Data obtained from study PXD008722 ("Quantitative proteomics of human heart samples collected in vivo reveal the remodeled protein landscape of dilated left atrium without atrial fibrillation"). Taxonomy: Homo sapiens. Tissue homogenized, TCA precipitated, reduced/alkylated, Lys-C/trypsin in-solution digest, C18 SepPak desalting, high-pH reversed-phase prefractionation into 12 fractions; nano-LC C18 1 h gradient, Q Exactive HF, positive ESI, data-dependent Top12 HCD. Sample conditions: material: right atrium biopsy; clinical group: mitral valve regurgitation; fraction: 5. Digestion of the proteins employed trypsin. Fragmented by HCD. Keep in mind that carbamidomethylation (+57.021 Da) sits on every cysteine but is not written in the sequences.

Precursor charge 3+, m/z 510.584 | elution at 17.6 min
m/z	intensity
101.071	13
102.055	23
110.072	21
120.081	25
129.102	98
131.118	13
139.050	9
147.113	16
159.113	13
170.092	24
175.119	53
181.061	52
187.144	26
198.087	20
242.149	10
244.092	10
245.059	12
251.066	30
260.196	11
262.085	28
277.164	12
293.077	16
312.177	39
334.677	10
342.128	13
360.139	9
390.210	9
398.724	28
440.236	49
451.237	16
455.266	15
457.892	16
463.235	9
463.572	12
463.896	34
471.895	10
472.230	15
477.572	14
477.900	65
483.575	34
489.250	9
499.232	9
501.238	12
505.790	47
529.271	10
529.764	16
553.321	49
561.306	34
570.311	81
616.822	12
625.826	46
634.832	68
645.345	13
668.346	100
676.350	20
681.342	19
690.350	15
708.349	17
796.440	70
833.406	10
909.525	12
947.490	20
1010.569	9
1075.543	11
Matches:
1. NM(ox)EQ(deam)TIKDLQHR [99%]
Mods: oxidation on M2 and deamidation on Q4
Intensity explained: 56%
Bond coverage: 11 of 11
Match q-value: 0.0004
Neutral mass: 1528.730 Da
Stretches of unproven order: none
Explained peaks: y1 (175.119), y2 (312.177), y3 (440.236), y4 (553.321), y4^2 (277.164), y5 (668.346), y5^2 (334.677), y6 (796.440), y6^2 (398.724), y7 (909.525), y7^2 (455.266), y8 (1010.569), y8^2 (505.790), y9^2 (570.311), y10^2 (634.832), y11^2 (708.349), b2 (262.085), y6-NH3^2 (390.210), y9-H2O^2 (561.306), y10-H2O^2 (625.826), y11-CH4SO^2 (676.350), b2-CH4SO (198.087), b2-NH3 (245.059), precursor-CH4SO^3 (489.250), internal LQ (242.149), internal EQ(deam)T-H2O (342.128), internal EQ(deam)T (360.139), Q immonium (101.071), E immonium (102.055), H immonium (110.072)